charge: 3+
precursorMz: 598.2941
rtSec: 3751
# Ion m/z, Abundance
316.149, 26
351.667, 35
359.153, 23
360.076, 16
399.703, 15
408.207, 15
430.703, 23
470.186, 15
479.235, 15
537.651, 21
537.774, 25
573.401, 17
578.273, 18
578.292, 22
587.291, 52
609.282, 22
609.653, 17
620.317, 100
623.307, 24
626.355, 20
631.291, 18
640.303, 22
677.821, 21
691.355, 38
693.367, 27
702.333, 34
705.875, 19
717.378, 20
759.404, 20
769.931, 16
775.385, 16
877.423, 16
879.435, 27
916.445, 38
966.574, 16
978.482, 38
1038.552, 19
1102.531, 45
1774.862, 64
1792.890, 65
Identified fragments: 620.317 [y5], 691.355 [y6], 877.423 [y7], 978.482 [y8], 775.385 [y13++], 631.291 [b5], 316.149 [b5++], 702.333 [b6], 351.667 [b6++], 408.207 [b7++], 916.445 [b8], 1102.531 [b9], 587.291 [b10++], 430.703 [y7-NH3++], 537.774 [y9-NH3++], 578.292 [b10-H2O++], 1792.890 [precursor]
Sequence: DKYSHALTWASNIMR 0.90
Molecular formula: C79H121N23O23S
Precursor mass error: -6.8 ppm
Intensity explained: 55%
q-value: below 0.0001
Protein match: Phenylacetate-CoA ligase (SAMN05444388_101906, A0A1M5HL63)
Location: 114-128
Species: Flavobacterium johnsoniae
Precursor neutral mass: 1791.860 Da

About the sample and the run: Sample organism: Flavobacterium johnsoniae. Conditions of this sample: medium: CYE medium. Digestion was done with trypsin. Mass spectrometer: timsTOF Pro.